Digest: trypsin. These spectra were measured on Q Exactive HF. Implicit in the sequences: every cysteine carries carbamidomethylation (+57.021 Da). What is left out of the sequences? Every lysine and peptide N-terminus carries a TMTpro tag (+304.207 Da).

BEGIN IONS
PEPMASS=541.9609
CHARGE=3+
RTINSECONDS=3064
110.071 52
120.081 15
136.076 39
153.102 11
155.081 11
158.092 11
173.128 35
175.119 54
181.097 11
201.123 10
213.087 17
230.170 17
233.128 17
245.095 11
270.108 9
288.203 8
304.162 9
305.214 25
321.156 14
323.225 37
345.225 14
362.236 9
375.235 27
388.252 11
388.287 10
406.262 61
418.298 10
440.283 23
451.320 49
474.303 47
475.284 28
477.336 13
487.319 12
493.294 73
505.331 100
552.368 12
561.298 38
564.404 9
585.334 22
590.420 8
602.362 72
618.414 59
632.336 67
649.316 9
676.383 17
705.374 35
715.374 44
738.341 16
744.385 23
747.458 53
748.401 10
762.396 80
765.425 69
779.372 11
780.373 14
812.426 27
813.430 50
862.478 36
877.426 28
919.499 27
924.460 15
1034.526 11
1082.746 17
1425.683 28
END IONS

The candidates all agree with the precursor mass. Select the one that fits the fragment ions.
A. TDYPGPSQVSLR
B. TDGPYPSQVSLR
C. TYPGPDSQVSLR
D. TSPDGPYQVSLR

TSPDGPYQVSLR, candidate D.

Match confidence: very strong
Labelled peaks:
immonium Y 136.076
internal-GP 155.081
y1-NH3 158.092
internal-SL-CO 173.128
y1 175.119
internal-SL 201.123
internal-PD 213.087
internal-PDG 270.108
y2 288.203
cleaved tag 305.214
y3 375.235
b1 406.262
y4 474.303
b2-H2O 475.284
b2 493.294
y5-NH3 585.334
y5 602.362
b4 705.374
b5-H2O 744.385
y6-NH3 748.401
b5 762.396
y6 765.425
y7 862.478
y8 919.499
y9 1034.526